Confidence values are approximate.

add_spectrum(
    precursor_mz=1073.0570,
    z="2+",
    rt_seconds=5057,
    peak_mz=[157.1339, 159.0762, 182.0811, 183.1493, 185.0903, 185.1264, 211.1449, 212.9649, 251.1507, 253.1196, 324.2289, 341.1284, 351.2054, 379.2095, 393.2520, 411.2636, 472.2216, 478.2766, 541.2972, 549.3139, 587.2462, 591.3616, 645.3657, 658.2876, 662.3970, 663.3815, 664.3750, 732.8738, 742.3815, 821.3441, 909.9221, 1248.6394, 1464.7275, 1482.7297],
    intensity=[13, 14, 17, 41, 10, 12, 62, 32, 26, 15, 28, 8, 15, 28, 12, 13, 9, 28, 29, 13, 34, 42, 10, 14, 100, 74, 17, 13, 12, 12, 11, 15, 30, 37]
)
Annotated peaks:
182.0811	y1
253.1196	y2
251.1507	b2
379.2095	b3
478.2766	b4
591.3616	b5
662.3970	b6
1248.6394	b11
1482.7297	b13
645.3657	b6-17
1464.7275	b13-18
732.8738	b13-18^2
157.1339	LA-28 internal
159.0762	SA internal
183.1493	PL-28 internal
185.0903	PS internal
185.1264	LA internal
211.1449	PL internal
324.2289	PLL internal
411.2636	PLLS internal
472.2216	PSC[+71.0371]L internal
587.2462	PSC[+71.0371]LD internal
Peptide: IHQVLAPSC[+71.0371]LDSFPLLSAY - 0.99
Mass error: +0.9 ppm; Matched intensity: 71%; Bond coverage: 9 of 18; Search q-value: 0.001; Specificity: one end was not made by the enzyme

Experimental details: In terms of species, the sample is from Bos taurus. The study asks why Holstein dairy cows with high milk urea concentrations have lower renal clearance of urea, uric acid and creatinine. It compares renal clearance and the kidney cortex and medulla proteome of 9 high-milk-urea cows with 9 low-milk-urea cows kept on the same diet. Experimental condition: strain: German Holstein; material: kidney cortex and medulla; medium: total mixed ration, 15% crude protein. The digesting enzyme was trypsin. MS instrument: Q Exactive HF.